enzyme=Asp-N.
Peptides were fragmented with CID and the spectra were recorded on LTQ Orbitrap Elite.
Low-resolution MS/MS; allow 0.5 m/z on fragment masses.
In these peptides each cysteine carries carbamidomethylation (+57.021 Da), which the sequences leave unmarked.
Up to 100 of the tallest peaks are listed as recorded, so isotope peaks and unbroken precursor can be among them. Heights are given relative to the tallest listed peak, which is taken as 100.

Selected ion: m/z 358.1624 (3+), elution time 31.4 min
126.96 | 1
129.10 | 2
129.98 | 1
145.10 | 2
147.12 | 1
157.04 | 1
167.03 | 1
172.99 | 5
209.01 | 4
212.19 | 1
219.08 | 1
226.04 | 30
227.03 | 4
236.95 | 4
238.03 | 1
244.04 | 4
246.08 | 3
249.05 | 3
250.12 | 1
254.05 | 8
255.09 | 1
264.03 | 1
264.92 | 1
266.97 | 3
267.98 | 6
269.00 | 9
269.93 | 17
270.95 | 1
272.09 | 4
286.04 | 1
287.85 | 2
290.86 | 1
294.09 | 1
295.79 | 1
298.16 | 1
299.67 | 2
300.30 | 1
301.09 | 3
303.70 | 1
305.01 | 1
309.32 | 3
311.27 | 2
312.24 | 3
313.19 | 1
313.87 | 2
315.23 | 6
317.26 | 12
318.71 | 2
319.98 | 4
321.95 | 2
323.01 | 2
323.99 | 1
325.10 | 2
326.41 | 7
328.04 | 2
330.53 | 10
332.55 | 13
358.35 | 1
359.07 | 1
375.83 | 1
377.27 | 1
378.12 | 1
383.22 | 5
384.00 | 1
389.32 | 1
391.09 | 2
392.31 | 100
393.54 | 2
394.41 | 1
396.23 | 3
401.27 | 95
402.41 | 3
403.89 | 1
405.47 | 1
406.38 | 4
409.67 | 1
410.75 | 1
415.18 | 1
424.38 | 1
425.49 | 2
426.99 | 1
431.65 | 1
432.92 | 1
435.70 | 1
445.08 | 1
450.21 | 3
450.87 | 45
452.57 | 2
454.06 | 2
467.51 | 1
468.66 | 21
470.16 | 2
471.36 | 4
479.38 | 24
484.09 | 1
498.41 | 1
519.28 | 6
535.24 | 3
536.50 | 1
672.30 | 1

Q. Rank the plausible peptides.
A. DGVEHECVK (confidence 0.99)

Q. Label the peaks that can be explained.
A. 172.99 [b2]; 246.08 [y2]; 269.93 [b5^2+]; 272.09 [b3]; 392.31 [y6-18^2+]; 401.27 [y6^2+ or b4]; 406.38 [y3]; 450.87 [y7^2+]; 479.38 [y8^2+]; 535.24 [y4]

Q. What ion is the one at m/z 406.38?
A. m/z: 406.38 | Ion: y3 | Description: the last 3 residues (CVK), charge 1+

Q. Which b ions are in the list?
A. b2, b3 and b5.